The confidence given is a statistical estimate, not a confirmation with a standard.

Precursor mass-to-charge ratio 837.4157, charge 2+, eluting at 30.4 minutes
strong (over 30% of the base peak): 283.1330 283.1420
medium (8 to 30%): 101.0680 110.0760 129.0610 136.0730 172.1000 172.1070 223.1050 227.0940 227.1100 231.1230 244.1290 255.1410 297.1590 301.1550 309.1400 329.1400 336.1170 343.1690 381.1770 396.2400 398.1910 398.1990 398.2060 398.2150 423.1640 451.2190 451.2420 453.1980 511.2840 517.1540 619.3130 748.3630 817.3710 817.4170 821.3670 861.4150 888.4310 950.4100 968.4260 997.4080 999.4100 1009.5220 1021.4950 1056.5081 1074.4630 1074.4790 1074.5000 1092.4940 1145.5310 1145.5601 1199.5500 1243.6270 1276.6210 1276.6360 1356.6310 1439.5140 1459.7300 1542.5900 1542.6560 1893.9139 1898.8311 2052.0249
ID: SYGDEIGLDAAALPGQP (near certain, 99%)
PTMs: none; Bonds covered: 8 of 16; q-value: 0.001; Order not shown by the fragments: S1-D4, E5-I6, G7-D9, Q16-P17
Fragment annotation: Imm-Y = 136.0730; a2 = 223.1050; y2-NH3 = 227.1100; y2 = 244.1290; y3-H2O = 283.1420; y3 = 301.1550; YGD internal = 336.1170; y4-NH3 = 381.1770; y4 = 398.2060; b4 = 423.1640; y5 = 511.2840; b8-H2O = 817.3710; b9 = 950.4100; y11 = 1009.5220; b11-H2O = 1074.4790; b11 = 1092.4940; b12-H2O = 1145.5310; b13 = 1276.6210

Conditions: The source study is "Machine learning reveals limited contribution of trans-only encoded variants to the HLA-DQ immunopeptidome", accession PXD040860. Sample source (organism): Homo sapiens. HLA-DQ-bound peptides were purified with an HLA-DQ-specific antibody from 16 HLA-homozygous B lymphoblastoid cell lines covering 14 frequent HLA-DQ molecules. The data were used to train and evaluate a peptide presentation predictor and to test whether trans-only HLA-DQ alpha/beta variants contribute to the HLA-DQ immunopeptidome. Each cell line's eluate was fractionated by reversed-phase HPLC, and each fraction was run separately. Sample details: run type: fraction series; strain: IHW09023; material: HLA-homozygous B lymphoblastoid cells; medium: RPMI with 15% fetal bovine serum and sodium pyruvate; extract: HLA-DQ-bound peptides (SPVL3 antibody affinity eluate); fraction: RP-HPLC fraction 23. Peptides analyzed as is, no protease digest. Source instrument: TripleTOF 5600.